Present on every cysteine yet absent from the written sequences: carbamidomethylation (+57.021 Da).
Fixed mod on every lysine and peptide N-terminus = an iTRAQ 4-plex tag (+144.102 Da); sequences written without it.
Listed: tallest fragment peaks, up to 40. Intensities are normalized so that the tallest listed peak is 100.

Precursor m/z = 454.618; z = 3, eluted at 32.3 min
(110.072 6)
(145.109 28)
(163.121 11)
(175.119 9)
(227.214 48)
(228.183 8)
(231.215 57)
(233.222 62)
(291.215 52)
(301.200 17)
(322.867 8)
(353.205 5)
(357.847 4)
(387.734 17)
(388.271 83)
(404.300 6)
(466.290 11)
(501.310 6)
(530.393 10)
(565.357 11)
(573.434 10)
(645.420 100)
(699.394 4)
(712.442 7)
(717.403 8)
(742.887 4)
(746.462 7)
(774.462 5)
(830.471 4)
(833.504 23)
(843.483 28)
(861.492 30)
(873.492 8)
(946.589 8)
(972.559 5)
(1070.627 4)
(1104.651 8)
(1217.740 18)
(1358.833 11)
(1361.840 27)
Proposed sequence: IKDESLPK
Estimated confidence: high
Calculated monoisotopic mass: 1360.8291 Da
Share of listed intensity explained: 54%
Bond coverage: 7 of 7
Annotation:
* 145.109 = cleaved tag
* 291.215 = y1
* 387.734 = b4 2+
* 388.271 = y2
* 530.393 = b2
* 645.420 = b3
* 746.462 = a4
* 774.462 = b4
* 833.504 = a5
* 843.483 = b5-H2O
* 861.492 = b5
* 1104.651 = y7
* 1361.840 = p

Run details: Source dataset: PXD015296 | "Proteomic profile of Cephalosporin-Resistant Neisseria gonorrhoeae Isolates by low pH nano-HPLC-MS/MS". The sample was sourced from Neisseria gonorrhoeae. Conditions of this sample: material: cells; medium: GC agar; time: 20 h growth; extract: whole-cell lysate, tryptic peptides; itraq channels: reference strain ATCC 49226 (114) and three cephalosporin-resistant clinical isolates (115, 116, 117). The protease here was trypsin. Instrument | Q Exactive.